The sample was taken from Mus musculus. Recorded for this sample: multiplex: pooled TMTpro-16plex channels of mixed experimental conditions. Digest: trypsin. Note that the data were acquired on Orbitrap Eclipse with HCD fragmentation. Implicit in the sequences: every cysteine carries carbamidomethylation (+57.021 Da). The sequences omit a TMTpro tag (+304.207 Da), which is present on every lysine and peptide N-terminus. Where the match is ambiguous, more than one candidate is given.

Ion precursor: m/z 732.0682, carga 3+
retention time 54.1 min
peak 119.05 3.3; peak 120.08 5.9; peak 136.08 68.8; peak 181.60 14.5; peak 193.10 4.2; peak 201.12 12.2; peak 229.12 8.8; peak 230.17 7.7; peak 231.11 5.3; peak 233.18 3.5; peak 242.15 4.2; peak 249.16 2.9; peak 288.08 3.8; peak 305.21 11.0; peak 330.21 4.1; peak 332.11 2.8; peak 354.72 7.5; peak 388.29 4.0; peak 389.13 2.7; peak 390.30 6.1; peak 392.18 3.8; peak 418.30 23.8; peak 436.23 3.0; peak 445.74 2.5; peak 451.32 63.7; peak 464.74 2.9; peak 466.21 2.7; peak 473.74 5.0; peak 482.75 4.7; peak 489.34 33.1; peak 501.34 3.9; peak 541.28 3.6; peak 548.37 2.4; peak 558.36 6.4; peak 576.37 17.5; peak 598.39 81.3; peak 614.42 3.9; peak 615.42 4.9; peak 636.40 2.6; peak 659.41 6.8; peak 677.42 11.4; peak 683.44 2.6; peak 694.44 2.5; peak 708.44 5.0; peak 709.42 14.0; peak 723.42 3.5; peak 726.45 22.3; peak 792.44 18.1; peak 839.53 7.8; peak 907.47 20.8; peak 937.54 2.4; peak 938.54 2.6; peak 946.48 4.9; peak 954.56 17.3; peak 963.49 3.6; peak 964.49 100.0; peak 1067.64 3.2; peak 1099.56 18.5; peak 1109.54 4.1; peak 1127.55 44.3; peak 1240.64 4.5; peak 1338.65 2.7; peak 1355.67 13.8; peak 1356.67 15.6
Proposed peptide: LASTDDGYIDLQFK
Certainty: confident
Mods: only the fixed ones; Calculated monoisotopic mass: 2193.1814 Da; Precursor mass error: +0.6 ppm; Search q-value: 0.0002; Measured neutral mass: 2193.183 Da
Ions assigned: 964.49 [b7], 598.39 [y2], 136.08 [imm. Y], 451.32 [y1], 1127.55 [b8], 489.34 [b2], 418.30 [b1], 726.45 [y3], 907.47 [b6], 1099.56 [a8], 792.44 [b5], 576.37 [b3], 954.56 [y5], 1356.67 [b10 M+1], 709.42 [y3-17], 1355.67 [b10], 201.12 [ID-28 internal], 677.42 [b4], 305.21 [intact tag], 229.12 [ID internal], 839.53 [y4], 659.41 [b4-18], 558.36 [b3-18], 390.30 [a1], 120.08 [imm. F], 708.44 [y3-18], 946.48 [b7-18], 1240.64 [b9], 242.15 [LQ internal], 1109.54 [b8-18], 392.18 [YID internal], 288.08 [DDG internal], 1067.64 [y6], 332.11 [TDD internal], 389.13 [TDDG internal], 938.54 [y5-17 M+1], 548.37 [a3], 937.54 [y5-17]